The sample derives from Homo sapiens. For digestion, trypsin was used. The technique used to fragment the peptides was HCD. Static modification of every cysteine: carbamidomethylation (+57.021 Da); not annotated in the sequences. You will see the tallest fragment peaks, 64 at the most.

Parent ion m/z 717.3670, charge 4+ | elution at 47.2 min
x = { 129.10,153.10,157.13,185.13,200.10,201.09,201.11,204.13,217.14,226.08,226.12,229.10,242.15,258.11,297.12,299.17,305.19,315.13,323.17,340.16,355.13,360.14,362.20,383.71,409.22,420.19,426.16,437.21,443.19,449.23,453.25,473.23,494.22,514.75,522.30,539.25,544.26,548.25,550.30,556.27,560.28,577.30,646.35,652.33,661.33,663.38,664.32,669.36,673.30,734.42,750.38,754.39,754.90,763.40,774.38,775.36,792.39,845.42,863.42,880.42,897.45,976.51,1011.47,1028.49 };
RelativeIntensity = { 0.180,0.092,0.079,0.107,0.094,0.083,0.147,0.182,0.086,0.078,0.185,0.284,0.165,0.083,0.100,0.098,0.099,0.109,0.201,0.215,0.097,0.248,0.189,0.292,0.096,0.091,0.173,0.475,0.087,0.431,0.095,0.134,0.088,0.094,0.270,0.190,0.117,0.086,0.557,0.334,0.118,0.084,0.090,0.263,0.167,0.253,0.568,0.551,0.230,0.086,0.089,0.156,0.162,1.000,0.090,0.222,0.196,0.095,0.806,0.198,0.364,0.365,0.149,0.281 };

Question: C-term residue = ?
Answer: That is lysine (K).

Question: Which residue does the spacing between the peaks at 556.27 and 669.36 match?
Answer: It works out to 113.09, which fits leucine or isoleucine (L/I) (residue mass 113.08).

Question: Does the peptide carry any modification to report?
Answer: Modifications to report: none.

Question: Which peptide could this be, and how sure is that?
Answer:
* IQENALPMMLAEPPQNLIAQSQSGTGK	0.99

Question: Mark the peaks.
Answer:
y2 204.13
y4 362.20
y5 449.23
y6 577.30
y7 664.32
y8 792.39
y9 863.42
y10 976.51
y15 2+ 763.40
b2 242.15
b5 556.27
b6 669.36
b8 897.45
b9 1028.49
y1-H2O 129.10
y8-H2O 774.38
y8-NH3 775.36
y9-H2O 845.42
y15-H2O 2+ 754.39
y15-NH3 2+ 754.90
b5-NH3 539.25
b6-NH3 652.33
b8-NH3 880.42
b9-NH3 1011.47
int. AL-CO 157.13
int. AL 185.13
int. AQ 200.10
int. AE 201.09
int. PM-CO 201.11
int. PQ 226.12
int. PM 229.10
int. QE 258.11
int. ENA-H2O 297.12
int. NAL 299.17
int. ENA 315.13
int. PPQ 323.17
int. PQN 340.16
int. PMM 360.14
int. PPQN 437.21
int. QENA 443.19
int. PQNL 453.25
int. LPMM 473.23
int. PMMLA 544.26
int. PPQNL 550.30
int. PPQNLI 663.38
int. PMMLAE 673.30

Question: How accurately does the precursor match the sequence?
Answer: m/z calculated: 717.3664. Resulting error: +0.8 ppm.